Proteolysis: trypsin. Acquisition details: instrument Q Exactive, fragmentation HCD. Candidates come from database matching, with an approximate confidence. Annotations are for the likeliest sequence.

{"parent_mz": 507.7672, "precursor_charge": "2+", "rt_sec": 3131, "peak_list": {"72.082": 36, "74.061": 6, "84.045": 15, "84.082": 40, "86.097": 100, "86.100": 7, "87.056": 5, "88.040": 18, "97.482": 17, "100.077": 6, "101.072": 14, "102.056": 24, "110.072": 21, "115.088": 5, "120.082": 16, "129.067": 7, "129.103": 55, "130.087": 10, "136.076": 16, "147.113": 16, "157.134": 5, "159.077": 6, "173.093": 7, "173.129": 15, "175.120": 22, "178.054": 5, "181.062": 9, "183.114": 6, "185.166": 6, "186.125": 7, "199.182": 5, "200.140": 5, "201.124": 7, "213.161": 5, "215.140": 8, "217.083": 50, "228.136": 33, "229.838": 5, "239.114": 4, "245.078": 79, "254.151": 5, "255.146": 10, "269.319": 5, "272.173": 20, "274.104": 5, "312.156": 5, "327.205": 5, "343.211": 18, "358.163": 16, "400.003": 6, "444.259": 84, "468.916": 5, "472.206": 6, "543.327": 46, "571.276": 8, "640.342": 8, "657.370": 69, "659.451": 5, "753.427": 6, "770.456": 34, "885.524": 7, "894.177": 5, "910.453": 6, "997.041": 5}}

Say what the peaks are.
immonium V at 72.082; immonium T at 74.061; immonium E-H2O at 84.045; immonium L/I at 86.097; immonium N at 87.056; a1 at 88.040; immonium E at 102.056; int. TA at 173.093; int. VT-CO at 173.129; y1 at 175.120; int. VT-H2O at 183.114; int. LN-CO at 200.140; int. VT at 201.124; a2 at 217.083; int. LN at 228.136; b2 at 245.078; y2-NH3 at 255.146; y2 at 272.173; int. LNV at 327.205; y3 at 343.211; b3 at 358.163; y4 at 444.259; b4 at 472.206; y5 at 543.327; b5 at 571.276; y6-NH3 at 640.342; y6 at 657.370; y7-NH3 at 753.427; y7 at 770.456

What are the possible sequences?
DELNVTAPR, 99%

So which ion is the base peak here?
That peak, m/z 86.097, is immonium L/I: the immonium ion of leucine or isoleucine.

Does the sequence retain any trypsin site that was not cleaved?
No missed cleavages.

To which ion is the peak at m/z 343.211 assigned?
m/z 343.211 corresponds to y3, i.e. the last 3 residues (APR), charge 1+.